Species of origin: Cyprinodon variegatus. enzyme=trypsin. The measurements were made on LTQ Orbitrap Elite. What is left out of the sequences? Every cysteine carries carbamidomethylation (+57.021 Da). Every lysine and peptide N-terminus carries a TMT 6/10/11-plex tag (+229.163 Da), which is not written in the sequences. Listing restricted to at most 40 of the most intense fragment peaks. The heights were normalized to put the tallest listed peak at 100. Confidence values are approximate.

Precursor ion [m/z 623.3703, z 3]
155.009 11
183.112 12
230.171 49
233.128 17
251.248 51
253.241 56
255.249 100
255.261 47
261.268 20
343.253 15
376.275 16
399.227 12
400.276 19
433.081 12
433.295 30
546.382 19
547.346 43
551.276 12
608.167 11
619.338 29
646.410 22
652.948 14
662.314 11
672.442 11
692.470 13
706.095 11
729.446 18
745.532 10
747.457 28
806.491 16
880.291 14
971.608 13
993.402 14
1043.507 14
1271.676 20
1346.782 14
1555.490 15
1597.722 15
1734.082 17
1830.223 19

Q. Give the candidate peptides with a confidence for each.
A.
1) AVFVTVDTPYLGK [very strong, 99%]

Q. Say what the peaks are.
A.
- whole tag, 230.171
- y1, 376.275
- b2, 400.276
- y2, 433.295
- y3, 546.382
- b3, 547.346
- b4, 646.410
- b5-H2O, 729.446
- b5, 747.457
- y5, 806.491

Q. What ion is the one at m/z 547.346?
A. At m/z 547.346 the ion is b3, which denotes the first 3 residues (AVF), charge 1+.

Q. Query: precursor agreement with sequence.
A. theoretical_mz=623.3693; error=+1.6 ppm.

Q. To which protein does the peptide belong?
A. (S)-2-hydroxy-acid oxidase (A0A3Q2CDN7), residues 159 to 171.

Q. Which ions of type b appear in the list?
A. b2, b3, b4 and b5.